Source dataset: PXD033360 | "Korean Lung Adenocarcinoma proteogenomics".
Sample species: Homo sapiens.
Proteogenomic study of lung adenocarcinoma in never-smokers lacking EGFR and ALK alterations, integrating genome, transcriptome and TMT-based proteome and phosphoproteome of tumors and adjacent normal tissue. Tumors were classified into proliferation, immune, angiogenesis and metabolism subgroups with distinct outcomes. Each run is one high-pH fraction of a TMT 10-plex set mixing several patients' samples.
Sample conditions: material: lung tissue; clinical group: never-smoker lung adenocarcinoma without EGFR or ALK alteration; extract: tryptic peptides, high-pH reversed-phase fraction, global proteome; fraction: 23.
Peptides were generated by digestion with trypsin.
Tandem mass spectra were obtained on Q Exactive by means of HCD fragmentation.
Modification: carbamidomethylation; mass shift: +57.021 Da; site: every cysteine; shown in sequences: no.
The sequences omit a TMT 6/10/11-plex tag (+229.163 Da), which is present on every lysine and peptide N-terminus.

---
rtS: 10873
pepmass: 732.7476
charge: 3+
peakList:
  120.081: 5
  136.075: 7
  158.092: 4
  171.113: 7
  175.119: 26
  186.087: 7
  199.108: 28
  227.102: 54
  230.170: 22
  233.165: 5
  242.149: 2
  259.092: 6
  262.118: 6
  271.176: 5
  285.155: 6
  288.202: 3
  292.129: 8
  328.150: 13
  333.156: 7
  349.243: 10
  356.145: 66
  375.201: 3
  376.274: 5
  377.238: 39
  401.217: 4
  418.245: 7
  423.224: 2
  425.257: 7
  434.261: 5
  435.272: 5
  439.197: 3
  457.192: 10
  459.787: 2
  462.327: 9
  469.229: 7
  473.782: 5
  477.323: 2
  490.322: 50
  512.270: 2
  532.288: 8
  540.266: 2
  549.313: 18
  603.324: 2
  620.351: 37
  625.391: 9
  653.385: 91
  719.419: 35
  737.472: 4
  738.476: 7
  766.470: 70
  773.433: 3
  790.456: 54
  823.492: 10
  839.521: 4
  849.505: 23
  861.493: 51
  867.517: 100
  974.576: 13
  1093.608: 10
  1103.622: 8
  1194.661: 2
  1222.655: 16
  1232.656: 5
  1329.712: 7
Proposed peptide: FIYITPEELAAVANFIR, 99%
Molecular formula: C102[13C]4H163N22[15N]O27 | Theoretical neutral mass: 2195.2193 Da | Species: Homo sapiens
What each peak is: 175.12 y1, 288.20 y2, 435.27 y3, 549.31 y4, 620.35 y5, 719.42 y6, 790.46 y7, 861.49 y8, 974.58 y9, 1103.62 y10, 1232.66 y11, 1329.71 y12, 377.24 b1, 490.32 b2, 653.39 b3, 766.47 b4, 867.52 b5, 1093.61 b7, 1222.66 b8, 158.09 y1-NH3, 271.18 y2-NH3, 418.25 y3-NH3, 532.29 y4-NH3, 603.32 y5-NH3, 773.43 y7-NH3, 849.51 b5-H2O, 349.24 a1, 462.33 a2, 625.39 a3, 738.48 a4, 839.52 a5, 1194.66 a8, 171.11 internal-AV, 186.09 internal-AN, 199.11 internal-TP, 227.10 internal-PE, 242.15 internal-AAV, 259.09 internal-EE, 262.12 internal-NF, 285.16 internal-VAN, 328.15 internal-TPE, 333.16 internal-ANF, 356.15 internal-PEE, 375.20 internal-NFI, 457.19 internal-TPEE, 469.23 internal-PEEL, 540.27 internal-PEELA, 120.08 immonium F, 136.08 immonium Y, 230.17 whole tag